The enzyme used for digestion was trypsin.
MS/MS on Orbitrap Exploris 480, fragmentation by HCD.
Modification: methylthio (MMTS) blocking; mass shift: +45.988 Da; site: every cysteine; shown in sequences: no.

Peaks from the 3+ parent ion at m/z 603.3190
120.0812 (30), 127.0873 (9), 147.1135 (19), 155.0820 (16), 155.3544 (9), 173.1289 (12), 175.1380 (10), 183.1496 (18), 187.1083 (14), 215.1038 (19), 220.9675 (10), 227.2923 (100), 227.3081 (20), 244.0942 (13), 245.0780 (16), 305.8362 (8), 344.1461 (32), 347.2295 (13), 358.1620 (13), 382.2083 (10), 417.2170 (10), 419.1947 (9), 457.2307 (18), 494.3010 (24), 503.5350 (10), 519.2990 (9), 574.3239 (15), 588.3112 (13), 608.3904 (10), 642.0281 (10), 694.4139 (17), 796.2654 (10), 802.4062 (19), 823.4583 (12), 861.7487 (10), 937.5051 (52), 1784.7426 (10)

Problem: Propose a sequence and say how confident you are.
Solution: VDEIFGPINESLFSIK, 99%

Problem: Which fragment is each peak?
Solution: 147.1135 is y1 +K | 347.2295 is y3 +SI | 494.3010 is y4 +F | 694.4139 is y6 +SL | 823.4583 is y7 +E | 937.5051 is y8 +N | 574.3239 is y10++ +PI | 215.1038 is b2 +VD | 344.1461 is b3 +E | 457.2307 is b4 +I | 187.1083 is a2 | 127.0873 is GP-CO internal | 155.0820 is GP internal | 244.0942 is NE internal | 245.0780 is DE internal | 358.1620 is DEI internal | 382.2083 is GPIN internal | 120.0812 is imm F

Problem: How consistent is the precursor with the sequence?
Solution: The deviation from the calculated m/z of 603.3207 is -2.9 ppm.

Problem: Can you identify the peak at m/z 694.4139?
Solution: Assignment for m/z 694.4139: y6, i.e. the last 6 residues (SLFSIK), charge 1+.

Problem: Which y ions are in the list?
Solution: y1, y3, y4, y6, y7, y8 and y10.